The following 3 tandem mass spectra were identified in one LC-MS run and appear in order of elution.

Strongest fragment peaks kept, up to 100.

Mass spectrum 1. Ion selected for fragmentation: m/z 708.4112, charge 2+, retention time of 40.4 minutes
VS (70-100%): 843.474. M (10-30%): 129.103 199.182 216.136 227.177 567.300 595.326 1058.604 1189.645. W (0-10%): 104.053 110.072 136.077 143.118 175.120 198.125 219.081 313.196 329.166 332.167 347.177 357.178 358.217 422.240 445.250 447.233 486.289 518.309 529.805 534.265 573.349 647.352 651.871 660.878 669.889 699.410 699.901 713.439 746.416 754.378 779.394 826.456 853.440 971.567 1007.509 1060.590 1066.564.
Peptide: ILMSKPVLSGGTGR (99%)
Assigned peaks: y9 (843.474), b2 (227.177), SK internal (216.136), a2 (199.182), y11 (1058.604), y12(2+) (595.326), y12 (1189.645), MSK internal (347.177), b4 (445.250), y10 (971.567), y13(2+) (651.871), y6 (534.265), y10(2+) (486.289), b3 (358.217), y7 (647.352), y8 (746.416), b5 (573.349), y9(2+) (422.240), M immonium (104.053), prec-NH3(2+) (699.901), MS internal (219.081), y11(2+) (529.805), MSK-H2O internal (329.166), prec-H2O(2+) (699.410), y5 (447.233), SK-H2O internal (198.125), y1 (175.120), y9-NH3 (826.456), LMS internal (332.167)

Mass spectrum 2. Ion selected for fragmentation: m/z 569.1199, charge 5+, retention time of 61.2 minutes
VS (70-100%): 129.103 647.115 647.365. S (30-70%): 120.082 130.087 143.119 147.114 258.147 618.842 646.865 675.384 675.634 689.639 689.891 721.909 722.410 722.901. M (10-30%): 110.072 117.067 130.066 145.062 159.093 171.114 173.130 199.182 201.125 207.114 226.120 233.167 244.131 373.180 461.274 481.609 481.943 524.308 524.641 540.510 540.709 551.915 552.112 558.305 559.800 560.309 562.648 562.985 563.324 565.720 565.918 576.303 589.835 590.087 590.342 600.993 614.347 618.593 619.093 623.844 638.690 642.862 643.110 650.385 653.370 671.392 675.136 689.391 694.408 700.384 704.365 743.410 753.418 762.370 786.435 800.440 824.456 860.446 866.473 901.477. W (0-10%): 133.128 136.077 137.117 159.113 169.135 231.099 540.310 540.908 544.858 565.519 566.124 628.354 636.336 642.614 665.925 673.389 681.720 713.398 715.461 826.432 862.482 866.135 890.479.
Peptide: SGLLDKWKIDDKPVKIDKWDGSAVK (99%)
Assigned peaks: y1-H2O (129.103), y13(2+) 13C (722.410), y1 (147.114), b3 (258.147), y13(2+) (721.909), y1-NH3 (130.087), y6 (576.303), W immonium (159.093), a2 (117.067), y5 (461.274), y15(3+) 13C2 (563.324), b2 (145.062), y17(3+) (638.690), y14(3+) 13C (524.641), y15(3+) 13C (562.985), y23(5+) 13C2 (540.709), y11(2+) (623.844), b23(3+) 13C (866.473), y15(3+) (562.648), b12(2+) (700.384), prec-NH3(5+) (565.720), y14(3+) (524.308), y16(3+) (600.993), y23(5+) 13C (540.510), y13(3+) 13C (481.943), y7-NH3(2+) (373.180), prec-NH3(5+) 13C (565.918), y13(3+) (481.609), y19(3+) (743.410), y10(2+) (559.800), DKWK internal (558.305), b7 (800.440), y21(3+) (824.456), b6 (614.347), b11(2+) (636.336), y23(5+) (540.310), prec-H2O(5+) (565.519), y8 (890.479), y3(2+) (159.113), y12(2+) (673.389), y23(5+) 13C3 (540.908), b23(3+) (866.135), y13-NH3(2+) (713.398)

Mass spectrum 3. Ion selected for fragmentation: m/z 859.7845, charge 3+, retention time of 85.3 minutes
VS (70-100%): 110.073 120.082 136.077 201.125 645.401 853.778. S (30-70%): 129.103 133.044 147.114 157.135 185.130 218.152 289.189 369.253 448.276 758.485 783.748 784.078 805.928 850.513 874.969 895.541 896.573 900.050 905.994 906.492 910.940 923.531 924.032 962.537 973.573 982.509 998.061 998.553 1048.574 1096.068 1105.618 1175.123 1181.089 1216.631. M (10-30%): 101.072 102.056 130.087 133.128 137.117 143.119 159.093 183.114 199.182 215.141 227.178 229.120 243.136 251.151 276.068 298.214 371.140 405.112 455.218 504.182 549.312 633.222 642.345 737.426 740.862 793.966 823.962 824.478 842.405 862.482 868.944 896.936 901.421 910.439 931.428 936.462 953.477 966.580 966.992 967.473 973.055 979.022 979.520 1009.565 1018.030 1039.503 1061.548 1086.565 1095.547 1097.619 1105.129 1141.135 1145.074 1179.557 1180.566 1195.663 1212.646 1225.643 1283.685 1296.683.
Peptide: EVC(+57.02)DEVKAHLLADMAHISGLVAAK (99%)
Assigned peaks: a2 (201.125), prec-H2O(3+) (853.778), y7 (645.401), H immonium (110.073), y1-H2O (129.103), y1 (147.114), y22(3+) 13C (784.078), y3 (289.189), y9 (895.541), y2 (218.152), y8 (758.485), y18(2+) 13C (924.032), y9(2+) (448.276), C(cam) immonium (133.044), y22(3+) (783.748), y18(2+) (923.531), b16(2+) 13C (910.940), y22(2+) (1175.123), y1-NH3 (130.087), y12 (1212.646), y10 (966.580), C(+57.02)DE internal (405.112), b13(2+) (740.862), b20(2+) (1095.547), b5 (633.222), b16(2+) (910.439), a1 (102.056), y13 (1283.685), y11 (1097.619), b2 (229.120), LLA internal (298.214), b3-H2O (371.140), b8 (931.428), y19(2+) (973.055), b21(2+) (1145.074), b16-H2O(2+) (901.421), y11(2+) (549.312), y16(2+) (823.962), y13(2+) (642.345), b4 (504.182)

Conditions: Sample: Homo sapiens. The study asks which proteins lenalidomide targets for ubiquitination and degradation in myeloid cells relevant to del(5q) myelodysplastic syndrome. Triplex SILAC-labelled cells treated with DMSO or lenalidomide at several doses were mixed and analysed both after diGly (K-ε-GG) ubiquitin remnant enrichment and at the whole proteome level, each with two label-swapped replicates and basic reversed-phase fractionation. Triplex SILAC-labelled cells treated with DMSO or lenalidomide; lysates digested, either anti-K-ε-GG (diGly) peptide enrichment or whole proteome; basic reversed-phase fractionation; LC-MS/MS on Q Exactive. Conditions of this sample: extract: whole proteome; method: triplex SILAC (light/medium/heavy), basic reversed-phase fractionation, Q Exactive; silac mix: light DMSO, medium lenalidomide 1 uM, heavy lenalidomide 10 uM; fraction: 19. For digestion, trypsin was used. Fragmentation method: HCD.